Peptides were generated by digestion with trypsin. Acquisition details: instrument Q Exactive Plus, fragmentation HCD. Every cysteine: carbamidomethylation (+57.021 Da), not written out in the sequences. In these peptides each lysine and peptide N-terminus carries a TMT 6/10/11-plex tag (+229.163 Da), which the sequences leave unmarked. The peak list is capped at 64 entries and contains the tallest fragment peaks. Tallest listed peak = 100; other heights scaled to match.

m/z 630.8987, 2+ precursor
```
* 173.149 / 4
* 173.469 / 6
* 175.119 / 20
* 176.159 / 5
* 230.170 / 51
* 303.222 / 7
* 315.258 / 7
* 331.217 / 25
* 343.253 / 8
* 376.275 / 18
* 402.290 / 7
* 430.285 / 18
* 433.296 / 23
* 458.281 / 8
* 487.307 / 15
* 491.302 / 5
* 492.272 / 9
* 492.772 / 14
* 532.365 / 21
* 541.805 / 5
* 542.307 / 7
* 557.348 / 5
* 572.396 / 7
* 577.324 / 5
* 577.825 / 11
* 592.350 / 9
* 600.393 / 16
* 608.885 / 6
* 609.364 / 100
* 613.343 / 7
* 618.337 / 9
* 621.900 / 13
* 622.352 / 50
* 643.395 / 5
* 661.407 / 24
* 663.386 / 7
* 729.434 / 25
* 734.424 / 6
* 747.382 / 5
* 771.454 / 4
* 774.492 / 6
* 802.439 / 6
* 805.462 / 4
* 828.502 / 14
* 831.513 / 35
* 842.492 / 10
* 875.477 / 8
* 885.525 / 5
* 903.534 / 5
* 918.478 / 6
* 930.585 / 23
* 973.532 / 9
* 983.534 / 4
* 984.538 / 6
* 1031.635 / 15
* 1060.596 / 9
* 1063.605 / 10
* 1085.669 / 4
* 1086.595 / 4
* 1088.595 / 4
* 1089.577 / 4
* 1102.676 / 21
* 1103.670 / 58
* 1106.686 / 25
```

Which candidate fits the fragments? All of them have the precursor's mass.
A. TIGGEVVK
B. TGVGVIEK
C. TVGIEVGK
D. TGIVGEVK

C fits best. Matched b and y ions: 4 for A, 7 for B, 14 for C and 6 for D.

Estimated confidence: very high
Peak annotations: whole tag 230.170 | a1 303.222 | b1 331.217 | y1 376.275 | a2 402.290 | b2 430.285 | y2 433.296 | b3 487.307 | y3 532.365 | a4 572.396 | b4 600.393 | prec-H2O^2+ 621.900 | y4-H2O 643.395 | y4 661.407 | b5 729.434 | y5 774.492 | b6 828.502 | y6 831.513 | b7 885.525 | y7 930.585